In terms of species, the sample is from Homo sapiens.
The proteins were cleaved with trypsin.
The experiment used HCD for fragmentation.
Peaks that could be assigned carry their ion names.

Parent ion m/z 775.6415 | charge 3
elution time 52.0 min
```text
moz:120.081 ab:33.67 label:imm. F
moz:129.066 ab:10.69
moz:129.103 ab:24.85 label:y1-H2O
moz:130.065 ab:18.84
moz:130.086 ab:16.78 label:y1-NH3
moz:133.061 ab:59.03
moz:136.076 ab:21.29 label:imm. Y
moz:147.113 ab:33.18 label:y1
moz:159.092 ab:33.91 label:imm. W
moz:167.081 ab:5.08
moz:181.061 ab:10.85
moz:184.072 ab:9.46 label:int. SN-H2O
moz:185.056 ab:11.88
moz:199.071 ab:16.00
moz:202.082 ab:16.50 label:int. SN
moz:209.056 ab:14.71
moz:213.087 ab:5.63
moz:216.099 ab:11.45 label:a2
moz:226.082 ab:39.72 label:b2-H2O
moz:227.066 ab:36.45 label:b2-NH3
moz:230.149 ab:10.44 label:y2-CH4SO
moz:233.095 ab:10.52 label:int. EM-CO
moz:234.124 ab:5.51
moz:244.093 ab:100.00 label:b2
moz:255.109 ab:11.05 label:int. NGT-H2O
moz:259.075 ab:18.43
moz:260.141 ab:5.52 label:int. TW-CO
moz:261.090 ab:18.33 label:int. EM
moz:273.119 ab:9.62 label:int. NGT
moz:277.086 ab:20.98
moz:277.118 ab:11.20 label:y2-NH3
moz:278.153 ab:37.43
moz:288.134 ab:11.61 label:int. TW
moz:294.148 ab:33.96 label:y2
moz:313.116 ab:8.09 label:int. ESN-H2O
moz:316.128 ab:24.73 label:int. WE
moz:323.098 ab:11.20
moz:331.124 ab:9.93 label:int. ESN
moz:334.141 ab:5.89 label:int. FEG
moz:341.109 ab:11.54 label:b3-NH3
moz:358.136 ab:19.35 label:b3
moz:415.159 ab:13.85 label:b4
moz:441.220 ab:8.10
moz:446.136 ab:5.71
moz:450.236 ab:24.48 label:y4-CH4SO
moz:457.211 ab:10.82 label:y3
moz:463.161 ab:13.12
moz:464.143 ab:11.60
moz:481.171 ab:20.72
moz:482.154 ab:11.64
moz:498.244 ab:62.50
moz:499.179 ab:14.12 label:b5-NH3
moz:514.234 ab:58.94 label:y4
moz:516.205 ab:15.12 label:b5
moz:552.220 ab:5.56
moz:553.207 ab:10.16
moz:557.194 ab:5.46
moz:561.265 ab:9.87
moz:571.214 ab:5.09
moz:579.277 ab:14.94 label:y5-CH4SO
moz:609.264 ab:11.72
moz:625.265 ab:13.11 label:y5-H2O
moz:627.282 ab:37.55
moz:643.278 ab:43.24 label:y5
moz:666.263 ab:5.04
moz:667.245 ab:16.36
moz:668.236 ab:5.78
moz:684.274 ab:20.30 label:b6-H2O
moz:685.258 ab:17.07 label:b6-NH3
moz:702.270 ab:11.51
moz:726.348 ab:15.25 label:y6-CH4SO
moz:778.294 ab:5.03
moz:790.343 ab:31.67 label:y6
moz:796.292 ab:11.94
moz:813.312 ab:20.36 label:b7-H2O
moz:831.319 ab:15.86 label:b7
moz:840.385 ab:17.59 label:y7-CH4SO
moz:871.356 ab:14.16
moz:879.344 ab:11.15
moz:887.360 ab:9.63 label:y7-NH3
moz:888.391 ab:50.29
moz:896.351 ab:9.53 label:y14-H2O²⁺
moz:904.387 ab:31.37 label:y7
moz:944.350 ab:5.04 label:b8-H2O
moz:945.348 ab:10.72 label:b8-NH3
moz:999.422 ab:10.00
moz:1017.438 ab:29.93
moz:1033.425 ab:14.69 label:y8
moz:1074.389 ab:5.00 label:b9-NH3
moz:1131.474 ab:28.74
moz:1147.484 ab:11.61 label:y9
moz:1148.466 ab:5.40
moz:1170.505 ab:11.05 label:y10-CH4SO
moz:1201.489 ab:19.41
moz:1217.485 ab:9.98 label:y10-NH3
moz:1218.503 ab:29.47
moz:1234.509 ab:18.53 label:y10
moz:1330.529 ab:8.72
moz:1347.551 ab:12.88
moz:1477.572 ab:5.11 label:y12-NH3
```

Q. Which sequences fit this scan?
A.
* DQNGTWEMESNENFEGYM[Oxidation]K (85%)
* DQNGTWEM[Oxidation]ESNENFEGYMK (10%)
The fragments leave the site open.

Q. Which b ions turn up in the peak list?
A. b2, b3, b4, b5 and b7.